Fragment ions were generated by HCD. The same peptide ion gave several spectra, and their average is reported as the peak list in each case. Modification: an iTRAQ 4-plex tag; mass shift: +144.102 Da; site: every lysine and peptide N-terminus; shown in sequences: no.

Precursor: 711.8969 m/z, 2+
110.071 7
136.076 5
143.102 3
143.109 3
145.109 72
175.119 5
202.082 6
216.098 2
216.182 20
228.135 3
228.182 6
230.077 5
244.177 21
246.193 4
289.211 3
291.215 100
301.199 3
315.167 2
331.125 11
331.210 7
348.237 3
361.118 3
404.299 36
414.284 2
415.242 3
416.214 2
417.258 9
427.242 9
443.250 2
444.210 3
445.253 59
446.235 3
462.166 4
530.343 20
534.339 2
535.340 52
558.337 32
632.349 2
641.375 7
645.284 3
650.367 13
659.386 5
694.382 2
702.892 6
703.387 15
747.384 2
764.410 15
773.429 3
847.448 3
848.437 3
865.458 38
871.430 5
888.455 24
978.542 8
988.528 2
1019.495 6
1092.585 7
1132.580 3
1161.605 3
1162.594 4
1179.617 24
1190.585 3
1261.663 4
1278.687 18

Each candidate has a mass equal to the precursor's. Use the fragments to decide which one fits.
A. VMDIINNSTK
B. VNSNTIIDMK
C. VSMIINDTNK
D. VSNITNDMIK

It's D: VSNITNDMIK.

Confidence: high, 99%
Labelled peaks: 291.215 [y_1] | 404.299 [y_2] | 535.340 [y_3] | 650.367 [y_4] | 764.410 [y_5] | 865.458 [y_6] | 978.542 [y_7] | 1092.585 [y_8] | 1179.617 [y_9] | 244.177 [b_1] | 331.210 [b_2] | 445.253 [b_3] | 558.337 [b_4] | 659.386 [b_5] | 773.429 [b_6] | 888.455 [b_7] | 1019.495 [b_8] | 1132.580 [b_9] | 632.349 [y_4-H2O] | 747.384 [y_5-NH3] | 847.448 [y_6-H2O] | 848.437 [y_6-NH3] | 1161.605 [y_9-H2O] | 1162.594 [y_9-NH3] | 427.242 [b_3-H2O] | 641.375 [b_5-H2O] | 871.430 [b_7-NH3] | 216.182 [a_1] | 417.258 [a_3] | 530.343 [a_4] | 702.892 [precursor-H2O++] | 703.387 [precursor-NH3++] | 202.082 [internal SN] | 216.098 [internal TN] | 228.135 [internal NI] | 230.077 [internal ND] | 315.167 [internal SNI] | 331.125 [internal TND] | 361.118 [internal NDM] | 416.214 [internal SNIT] | 444.210 [internal ITND] | 462.166 [internal TNDM] | 145.109 [whole tag]